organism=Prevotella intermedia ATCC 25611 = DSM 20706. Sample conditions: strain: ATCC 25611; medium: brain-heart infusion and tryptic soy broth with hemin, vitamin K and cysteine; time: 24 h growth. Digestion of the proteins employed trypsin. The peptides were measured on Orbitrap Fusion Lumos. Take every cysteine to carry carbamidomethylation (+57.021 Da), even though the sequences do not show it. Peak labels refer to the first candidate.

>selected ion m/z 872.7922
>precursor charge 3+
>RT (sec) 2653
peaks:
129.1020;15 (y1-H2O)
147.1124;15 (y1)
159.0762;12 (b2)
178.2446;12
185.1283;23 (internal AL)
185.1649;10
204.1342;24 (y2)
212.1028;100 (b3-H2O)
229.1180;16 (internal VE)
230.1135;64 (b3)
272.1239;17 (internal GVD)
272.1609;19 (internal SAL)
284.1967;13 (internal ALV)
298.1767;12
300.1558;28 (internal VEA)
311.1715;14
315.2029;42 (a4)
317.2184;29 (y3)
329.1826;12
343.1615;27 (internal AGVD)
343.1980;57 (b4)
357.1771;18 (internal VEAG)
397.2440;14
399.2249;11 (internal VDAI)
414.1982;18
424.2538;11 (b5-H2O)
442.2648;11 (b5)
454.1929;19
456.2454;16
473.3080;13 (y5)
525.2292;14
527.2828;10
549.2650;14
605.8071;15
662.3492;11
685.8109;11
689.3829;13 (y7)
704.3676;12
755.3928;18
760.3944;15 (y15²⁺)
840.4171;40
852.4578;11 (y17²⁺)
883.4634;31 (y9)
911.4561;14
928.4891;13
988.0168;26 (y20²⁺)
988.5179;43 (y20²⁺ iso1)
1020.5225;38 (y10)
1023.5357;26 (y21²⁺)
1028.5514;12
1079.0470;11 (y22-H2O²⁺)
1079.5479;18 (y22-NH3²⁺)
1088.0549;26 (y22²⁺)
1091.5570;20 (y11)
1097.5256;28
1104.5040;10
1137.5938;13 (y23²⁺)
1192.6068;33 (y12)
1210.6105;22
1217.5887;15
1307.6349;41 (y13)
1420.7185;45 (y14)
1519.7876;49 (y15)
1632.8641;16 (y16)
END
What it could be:
1) ASALVEAGVDAIVIDTAHGHSEGVIGK (prob. 99%)
Elemental formula: C113H186N32O39
Explained intensity: 73%
Bonds covered: 20 of 26
Organism: Prevotella intermedia
Residues whose order the peaks leave open: A1-S2, G8-D10, G19-H20, S21-E22, G23-V24